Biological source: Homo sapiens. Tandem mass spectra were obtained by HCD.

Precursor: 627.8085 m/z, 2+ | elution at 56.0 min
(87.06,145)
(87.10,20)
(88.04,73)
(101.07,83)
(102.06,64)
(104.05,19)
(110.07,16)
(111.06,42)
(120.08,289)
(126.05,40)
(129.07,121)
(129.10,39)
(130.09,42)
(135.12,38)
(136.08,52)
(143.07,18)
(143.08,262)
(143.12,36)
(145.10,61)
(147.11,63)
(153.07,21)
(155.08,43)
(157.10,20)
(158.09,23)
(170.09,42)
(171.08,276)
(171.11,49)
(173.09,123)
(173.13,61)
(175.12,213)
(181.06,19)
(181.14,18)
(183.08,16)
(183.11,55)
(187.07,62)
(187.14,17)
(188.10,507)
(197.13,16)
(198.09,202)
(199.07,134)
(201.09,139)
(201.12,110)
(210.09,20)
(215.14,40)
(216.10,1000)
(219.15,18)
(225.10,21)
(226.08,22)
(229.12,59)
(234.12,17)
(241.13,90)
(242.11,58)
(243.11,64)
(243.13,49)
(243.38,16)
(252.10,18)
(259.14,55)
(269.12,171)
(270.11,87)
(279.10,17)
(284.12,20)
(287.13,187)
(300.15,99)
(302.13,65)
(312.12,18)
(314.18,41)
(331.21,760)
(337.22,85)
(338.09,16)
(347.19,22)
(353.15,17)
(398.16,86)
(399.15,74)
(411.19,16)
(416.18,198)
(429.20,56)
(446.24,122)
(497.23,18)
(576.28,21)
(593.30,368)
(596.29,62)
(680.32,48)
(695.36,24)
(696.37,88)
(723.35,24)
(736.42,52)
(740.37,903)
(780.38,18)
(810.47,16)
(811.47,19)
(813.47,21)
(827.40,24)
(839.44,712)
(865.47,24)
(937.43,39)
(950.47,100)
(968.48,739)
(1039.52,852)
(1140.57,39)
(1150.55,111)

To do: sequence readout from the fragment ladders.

Taking the precursor at m/z 627.8085 with its charge of 2+, we get a neutral mass of 1253.602 Da.

y series from the C-terminal end, starting value H2O + H+ (19.018):
y1 175.12: +156.10 = R
y? 331.21: +156.09 = possibly R, or G + V (order not shown)
y? 446.24: +115.03 = D
y? 593.30: +147.06 = F
y? 740.37: +147.07 = F
y? 839.44: +99.07 = V
y? 968.48: +129.04 = E
y? 1039.52: +71.04 = A
y? 1140.57: +101.05 = T
Last y -> MH+ (whole peptide): 114.04 = N

Reading from the N-terminal end, the b series starts at a proton (1.007):
b2 216.10: +215.09 = possibly N + T, or Q + S (order not shown)
b3 287.13: +71.03 = A
b4 416.18: +129.05 = E

The steps fix NTAEVFFD[156.09 Da]R, where a mass stands for residues that they leave open.

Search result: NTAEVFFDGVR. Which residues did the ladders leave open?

GV weighs 156.090, for the gap of 156.09.
The whole peptide comes to 1253.604 Da, against 1253.602 measured.

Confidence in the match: 99%
Fragment ions: 87.06 a1, 88.04 imm D, 102.06 imm E, 120.08 imm F, 129.10 internal-GV-CO, 145.10 internal-TA-CO, 155.08 internal-TA-H2O, 157.10 internal-GV, 158.09 y1-NH3, 173.09 internal-TA, 175.12 y1, 183.08 internal-AE-H2O, 188.10 a2, 198.09 b2-H2O, 199.07 b2-NH3, 201.09 internal-AE, 201.12 internal-EV-CO, 216.10 b2, 229.12 internal-EV, 259.14 a3, 269.12 b3-H2O, 270.11 b3-NH3, 284.12 internal-TAE-H2O, 287.13 b3, 300.15 internal-AEV, 302.13 internal-TAE, 314.18 y3-NH3, 331.21 y3, 398.16 b4-H2O, 399.15 b4-NH3, 416.18 b4, 446.24 y4, 497.23 b5-H2O, 576.28 y5-NH3, 593.30 y5, 740.37 y6, 839.44 y7, 950.47 y8-H2O, 968.48 y8, 1039.52 y9, 1140.57 y10